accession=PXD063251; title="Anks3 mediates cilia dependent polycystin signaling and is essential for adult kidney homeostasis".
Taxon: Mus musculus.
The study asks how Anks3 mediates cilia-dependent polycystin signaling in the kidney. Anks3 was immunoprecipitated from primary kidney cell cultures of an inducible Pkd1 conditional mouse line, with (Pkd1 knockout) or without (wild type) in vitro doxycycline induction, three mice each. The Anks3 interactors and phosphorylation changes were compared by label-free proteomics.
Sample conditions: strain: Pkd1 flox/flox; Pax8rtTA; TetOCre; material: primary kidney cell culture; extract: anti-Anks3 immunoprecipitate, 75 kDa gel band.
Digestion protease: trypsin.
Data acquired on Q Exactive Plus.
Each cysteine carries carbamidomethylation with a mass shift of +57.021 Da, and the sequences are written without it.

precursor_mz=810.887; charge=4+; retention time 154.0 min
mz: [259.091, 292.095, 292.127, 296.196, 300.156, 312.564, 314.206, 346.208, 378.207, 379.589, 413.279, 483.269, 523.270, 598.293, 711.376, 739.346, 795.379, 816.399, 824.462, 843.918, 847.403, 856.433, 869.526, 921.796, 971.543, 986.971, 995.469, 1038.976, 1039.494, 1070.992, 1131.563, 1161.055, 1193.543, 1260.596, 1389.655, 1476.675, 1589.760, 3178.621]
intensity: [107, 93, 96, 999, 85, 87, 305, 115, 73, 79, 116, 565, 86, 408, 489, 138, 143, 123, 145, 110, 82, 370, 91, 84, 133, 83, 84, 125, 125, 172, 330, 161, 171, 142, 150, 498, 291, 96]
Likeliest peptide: VTLVAEENPFSM[Oxidation]GM[Oxidation]LLSEECFILDHGAAK
Chance of being right: 0.99
Modifications: oxidation on M12 and oxidation on M14
Chemical formula: C141H222N34O47S3
Theoretical neutral mass: 3239.5189 Da
Bond coverage: 15 of 28
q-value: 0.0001
Protein match: Scinderin (Scin, Q60604)
Residues: 263-291
Organism: Mus musculus
Order not shown by the fragments: V1-L3, A5-N8, P9-F10, S11-L15, G26-K29
Peak labels:
346.208,y4
483.269,y5
598.293,y6
711.376,y7
824.462,y8
971.543,y9
1131.563,y10
1260.596,y11
1389.655,y12
1476.675,y13
1589.760,y14
795.379,y14++
1070.992,y19++
314.206,b3
413.279,b4
856.433,b8
296.196,b3-H2O
259.091,internal-EE
292.095,internal-SM[Oxidation]G
300.156,internal-VAE